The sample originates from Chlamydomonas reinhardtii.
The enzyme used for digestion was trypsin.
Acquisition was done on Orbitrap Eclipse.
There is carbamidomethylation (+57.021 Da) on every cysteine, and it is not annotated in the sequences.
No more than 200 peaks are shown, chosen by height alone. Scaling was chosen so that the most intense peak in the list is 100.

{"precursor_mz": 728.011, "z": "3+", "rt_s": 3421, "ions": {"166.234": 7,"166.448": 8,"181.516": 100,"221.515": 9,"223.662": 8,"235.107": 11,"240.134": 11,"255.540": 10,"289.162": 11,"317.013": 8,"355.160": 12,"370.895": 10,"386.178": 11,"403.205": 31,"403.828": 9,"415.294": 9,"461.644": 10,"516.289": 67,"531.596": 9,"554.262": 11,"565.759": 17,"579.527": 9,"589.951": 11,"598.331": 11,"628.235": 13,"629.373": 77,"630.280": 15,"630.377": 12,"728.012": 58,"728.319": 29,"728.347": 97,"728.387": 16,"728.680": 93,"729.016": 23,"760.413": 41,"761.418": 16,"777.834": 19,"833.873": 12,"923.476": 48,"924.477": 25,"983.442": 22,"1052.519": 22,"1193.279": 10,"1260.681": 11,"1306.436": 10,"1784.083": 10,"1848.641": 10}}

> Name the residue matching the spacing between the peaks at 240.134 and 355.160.
Between the peaks lies a gap of 115.026, matching aspartate (D), for which the residue mass is 115.027.

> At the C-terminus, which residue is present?
Arginine, written R.

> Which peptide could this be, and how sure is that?
[Gln->pyro-Glu]-QKDKEGQDAFEYMLLNGGR
Est. probability: 99%
Competing matches: none in contention

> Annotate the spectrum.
{"240.134": "b2", "289.162": "y3", "355.160": "b3", "386.178": "y4-NH3", "403.205": "y4", "516.289": "y5", "565.759": "b10^2", "629.373": "y6", "630.280": "b11^2", "630.377": "y6+i", "728.012": "prec^3", "728.347": "prec^3+i", "728.680": "prec^3+2i", "729.016": "prec^3+3i", "760.413": "y7", "761.418": "y7+i", "833.873": "b14^2", "923.476": "y8", "924.477": "y8+i", "983.442": "b9", "1052.519": "y9"}

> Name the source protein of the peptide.
Uncharacterized protein (CHLRE_09g407250v5, A8J7T3), residues 124 to 142.